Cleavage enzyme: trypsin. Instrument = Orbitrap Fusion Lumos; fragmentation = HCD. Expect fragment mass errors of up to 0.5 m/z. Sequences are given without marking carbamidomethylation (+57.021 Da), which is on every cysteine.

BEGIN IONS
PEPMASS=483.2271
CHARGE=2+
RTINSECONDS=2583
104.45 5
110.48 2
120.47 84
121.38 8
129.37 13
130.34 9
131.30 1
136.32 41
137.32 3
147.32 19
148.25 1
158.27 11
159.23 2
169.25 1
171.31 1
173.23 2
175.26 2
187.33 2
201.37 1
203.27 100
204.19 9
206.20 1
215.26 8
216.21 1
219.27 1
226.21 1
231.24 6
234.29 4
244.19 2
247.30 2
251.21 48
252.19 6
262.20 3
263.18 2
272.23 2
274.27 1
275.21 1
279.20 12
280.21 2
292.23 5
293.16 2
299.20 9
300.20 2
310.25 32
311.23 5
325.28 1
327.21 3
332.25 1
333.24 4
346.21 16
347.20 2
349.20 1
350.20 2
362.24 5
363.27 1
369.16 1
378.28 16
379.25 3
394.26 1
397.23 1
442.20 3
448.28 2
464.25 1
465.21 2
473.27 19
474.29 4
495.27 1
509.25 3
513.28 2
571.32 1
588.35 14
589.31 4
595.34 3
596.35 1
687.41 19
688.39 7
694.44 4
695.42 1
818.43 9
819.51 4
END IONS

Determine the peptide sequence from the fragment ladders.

The precursor, m/z 483.2271 with charge state 2+, has neutral mass 964.440 Da.

y series | from C-terminus | start H2O + H+ (19.018):
y1 147.32: +128.30 = K/Q
y2 310.25: +162.93 = Y
y3 473.27: +163.02 = Y
y4 588.35: +115.08 = D
y5 687.41: +99.06 = V
y6 818.43: +131.02 = M
Last y ion to MH+: 147.02 = F

The b series is read from the N-terminus and starts from a proton (1.007):
b2 279.20: +278.19 = possibly D + Y, or F + M, or M + M(+15.99)
b3 378.28: +99.08 = V

The match is FMVDYYK (calculated mass 964.436 Da). The mass differences alone cannot distinguish K from Q.

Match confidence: confident, 99%
Peak annotations: 136.32 Y immonium, 147.32 y1+, 251.21 a2+, 262.20 b2-NH3+, 279.20 b2+, 292.23 y2-H2O+, 310.25 y2+, 378.28 b3+, 379.25 b3+ 13C, 473.27 y3+, 588.35 y4+, 589.31 y4+ 13C, 687.41 y5+, 688.39 y5+ 13C, 818.43 y6+